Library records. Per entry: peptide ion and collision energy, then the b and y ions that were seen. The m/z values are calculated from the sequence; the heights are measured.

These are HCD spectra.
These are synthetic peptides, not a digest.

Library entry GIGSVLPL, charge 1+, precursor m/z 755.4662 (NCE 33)
Mz 171.113 Int 7 b_2,
Mz 228.134 Int 9 b_3,
Mz 229.155 Int 100 y_2,
Mz 315.166 Int 12 b_4,
Mz 342.239 Int 37 y_3,
Mz 414.235 Int 55 b_5,
Mz 527.319 Int 11 b_6,
Mz 624.372 Int 2 b_7

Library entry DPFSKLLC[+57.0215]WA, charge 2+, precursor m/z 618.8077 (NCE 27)
Mz 213.087 Int 24 b_2,
Mz 276.134 Int 69 y_2,
Mz 360.155 Int 22 b_3,
Mz 436.165 Int 46 y_3,
Mz 447.187 Int 14 b_4,
Mz 481.244 Int 24 b_8^2,
Mz 512.768 Int 7 y_8^2,
Mz 549.249 Int 5 y_4,
Mz 561.294 Int 27 y_9^2,
Mz 574.284 Int 34 b_9^2,
Mz 575.282 Int 10 b_5,
Mz 662.333 Int 3 y_5,
Mz 688.366 Int 16 b_6,
Mz 790.428 Int 17 y_6,
Mz 801.451 Int 46 b_7,
Mz 877.460 Int 44 y_7,
Mz 961.481 Int 100 b_8,
Mz 1024.528 Int 30 y_8,
Mz 1147.560 Int 2 b_9

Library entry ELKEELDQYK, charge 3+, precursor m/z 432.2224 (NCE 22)
Mz 147.113 Int 5 y_1,
Mz 219.621 Int 2 y_3^2,
Mz 277.134 Int 11 y_4^2,
Mz 310.176 Int 15 y_2,
Mz 333.676 Int 13 y_5^2,
Mz 438.235 Int 19 y_3,
Mz 500.271 Int 1 b_4,
Mz 526.767 Int 12 y_8^2,
Mz 553.262 Int 100 y_4,
Mz 583.309 Int 5 y_9^2,
Mz 629.314 Int 3 b_5,
Mz 666.346 Int 12 y_5

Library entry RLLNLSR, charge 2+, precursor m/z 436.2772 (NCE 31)
Mz 175.119 Int 100 y_1,
Mz 249.163 Int 3 b_4^2,
Mz 262.151 Int 8 y_2,
Mz 270.192 Int 8 b_2,
Mz 305.705 Int 3 b_5^2,
Mz 349.221 Int 2 b_6^2,
Mz 375.235 Int 6 y_3,
Mz 383.277 Int 11 b_3,
Mz 489.278 Int 17 y_4,
Mz 497.319 Int 55 b_4,
Mz 602.362 Int 56 y_5,
Mz 610.404 Int 49 b_5,
Mz 697.436 Int 59 b_6,
Mz 715.446 Int 83 y_6

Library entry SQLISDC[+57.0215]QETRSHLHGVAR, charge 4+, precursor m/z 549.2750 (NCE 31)
Mz 175.119 Int 4 y_1,
Mz 216.098 Int 65 b_2,
Mz 270.156 Int 10 y_5^2,
Mz 326.698 Int 4 y_6^2,
Mz 329.182 Int 19 b_3,
Mz 402.246 Int 11 y_4,
Mz 516.794 Int 1 y_9^2,
Mz 517.592 Int 14 y_13^3,
Mz 539.305 Int 16 y_5,
Mz 555.934 Int 10 y_14^3,
Mz 567.318 Int 8 y_10^2,
Mz 584.945 Int 70 y_15^3,
Mz 617.292 Int 3 b_16^3,
Mz 622.639 Int 52 y_16^3,
Mz 631.839 Int 7 y_11^2,
Mz 650.315 Int 3 b_17^3,
Mz 652.389 Int 5 y_6,
Mz 660.334 Int 30 y_17^3,
Mz 695.869 Int 7 y_12^2,
Mz 775.884 Int 19 y_13^2,
Mz 833.397 Int 17 y_14^2,
Mz 876.913 Int 100 y_15^2,
Mz 933.455 Int 8 y_16^2

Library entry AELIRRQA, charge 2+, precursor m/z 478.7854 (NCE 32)
Mz 201.087 Int 21 b_2,
Mz 314.171 Int 8 b_3,
Mz 322.204 Int 2 y_5^2,
Mz 370.232 Int 17 b_6^2,
Mz 374.215 Int 5 y_3,
Mz 378.746 Int 27 y_6^2,
Mz 434.262 Int 5 b_7^2,
Mz 443.267 Int 100 y_7^2,
Mz 583.356 Int 2 b_5,
Mz 739.457 Int 26 b_6

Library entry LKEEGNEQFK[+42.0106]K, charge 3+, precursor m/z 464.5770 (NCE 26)
Mz 147.113 Int 21 y_1,
Mz 232.647 Int 4 y_3^2,
Mz 242.186 Int 10 b_2,
Mz 296.676 Int 3 y_4^2,
Mz 317.218 Int 34 y_2,
Mz 336.172 Int 5 b_6^2,
Mz 361.198 Int 1 y_5^2,
Mz 371.229 Int 6 b_3,
Mz 400.693 Int 21 b_7^2,
Mz 464.287 Int 100 y_3,
Mz 500.271 Int 6 b_4,
Mz 557.293 Int 10 b_5,
Mz 592.345 Int 29 y_4,
Mz 623.309 Int 5 b_10^2,
Mz 639.820 Int 15 y_10^2,
Mz 671.336 Int 13 b_6,
Mz 721.388 Int 12 y_5,
Mz 800.378 Int 13 b_7,
Mz 892.452 Int 1 y_7,
Mz 928.437 Int 2 b_8,
Mz 1075.505 Int 2 b_9

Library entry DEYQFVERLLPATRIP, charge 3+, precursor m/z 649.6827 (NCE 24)
Mz 116.071 Int 2 y_1,
Mz 245.077 Int 8 b_2,
Mz 327.700 Int 29 y_6^2,
Mz 384.242 Int 1 y_7^2,
Mz 408.140 Int 3 b_3,
Mz 486.303 Int 2 y_4,
Mz 518.835 Int 1 y_9^2,
Mz 534.243 Int 59 b_8^2,
Mz 536.199 Int 2 b_4,
Mz 557.341 Int 3 y_5,
Mz 583.356 Int 3 y_10^2,
Mz 590.785 Int 14 b_9^2,
Mz 632.890 Int 6 y_11^2,
Mz 647.327 Int 4 b_10^2,
Mz 654.393 Int 100 y_6,
Mz 683.267 Int 2 b_5,
Mz 706.425 Int 13 y_12^2,
Mz 767.477 Int 3 y_7,
Mz 770.454 Int 10 y_13^2,
Mz 851.986 Int 12 y_14^2,
Mz 916.489 Int 2 b_15^2,
Mz 1067.479 Int 5 b_8,
Mz 1180.563 Int 12 b_9,
Mz 1293.647 Int 5 b_10

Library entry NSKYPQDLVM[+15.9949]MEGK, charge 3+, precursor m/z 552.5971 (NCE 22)
Mz 147.113 Int 33 y_1,
Mz 355.664 Int 17 y_6^2,
Mz 359.680 Int 33 b_6^2,
Mz 417.193 Int 33 b_7^2,
Mz 473.735 Int 33 b_8^2,
Mz 523.269 Int 17 b_9^2,
Mz 611.253 Int 83 y_5,
Mz 663.807 Int 17 y_11^2,
Mz 710.321 Int 100 y_6,
Mz 727.855 Int 50 y_12^2,
Mz 771.371 Int 67 y_13^2,
Mz 823.405 Int 17 y_7,
Mz 833.379 Int 50 b_7,
Mz 938.432 Int 33 y_8

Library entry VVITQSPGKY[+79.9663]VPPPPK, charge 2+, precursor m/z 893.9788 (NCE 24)
Mz 147.113 Int 2 y_1,
Mz 199.144 Int 10 b_2,
Mz 244.166 Int 3 y_2,
Mz 312.228 Int 5 b_3,
Mz 341.218 Int 25 y_3,
Mz 413.276 Int 4 b_4,
Mz 438.271 Int 33 y_4,
Mz 535.324 Int 100 y_5,
Mz 541.334 Int 9 b_5,
Mz 577.286 Int 4 b_10^2,
Mz 623.815 Int 3 y_11^2,
Mz 628.366 Int 19 b_6,
Mz 675.347 Int 3 b_12^2,
Mz 738.368 Int 73 y_13^2,
Mz 794.910 Int 39 y_14^2,
Mz 844.445 Int 4 y_15^2,
Mz 1062.538 Int 3 y_9,
Mz 1153.565 Int 5 b_10,
Mz 1159.591 Int 49 y_10,
Mz 1246.623 Int 23 y_11,
Mz 1252.634 Int 98 b_11,
Mz 1349.687 Int 16 b_12,
Mz 1446.739 Int 4 b_13

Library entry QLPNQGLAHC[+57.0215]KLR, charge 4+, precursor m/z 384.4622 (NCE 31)
Mz 175.119 Int 40 y_1,
Mz 238.467 Int 2 y_5^3,
Mz 242.150 Int 18 b_2,
Mz 262.146 Int 4 y_6^3,
Mz 288.203 Int 15 y_2,
Mz 288.668 Int 5 y_4^2,
Mz 339.203 Int 24 b_3,
Mz 357.197 Int 98 y_5^2,
Mz 392.716 Int 100 y_6^2,
Mz 416.298 Int 22 y_3,
Mz 431.900 Int 11 y_11^3,
Mz 449.258 Int 22 y_7^2,
Mz 453.246 Int 13 b_4,
Mz 477.769 Int 74 y_8^2,
Mz 541.798 Int 4 y_9^2,
Mz 576.329 Int 100 y_4,
Mz 581.304 Int 13 b_5,
Mz 598.819 Int 13 y_10^2,
Mz 638.326 Int 3 b_6,
Mz 713.388 Int 34 y_5,
Mz 784.425 Int 24 y_6,
Mz 897.509 Int 3 y_7,
Mz 954.530 Int 3 y_8

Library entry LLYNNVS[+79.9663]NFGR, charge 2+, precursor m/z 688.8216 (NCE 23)
Mz 175.119 Int 10 y_1,
Mz 227.175 Int 43 b_2,
Mz 232.140 Int 13 y_2,
Mz 379.209 Int 6 y_3,
Mz 390.239 Int 13 b_3,
Mz 493.252 Int 6 y_4,
Mz 504.282 Int 9 b_4,
Mz 575.737 Int 100 y_9^2,
Mz 618.325 Int 7 b_5,
Mz 632.280 Int 33 y_10^2,
Mz 660.250 Int 45 y_5,
Mz 717.393 Int 11 b_6,
Mz 759.319 Int 17 y_6,
Mz 873.361 Int 23 y_7,
Mz 987.404 Int 34 y_8,
Mz 1150.468 Int 55 y_9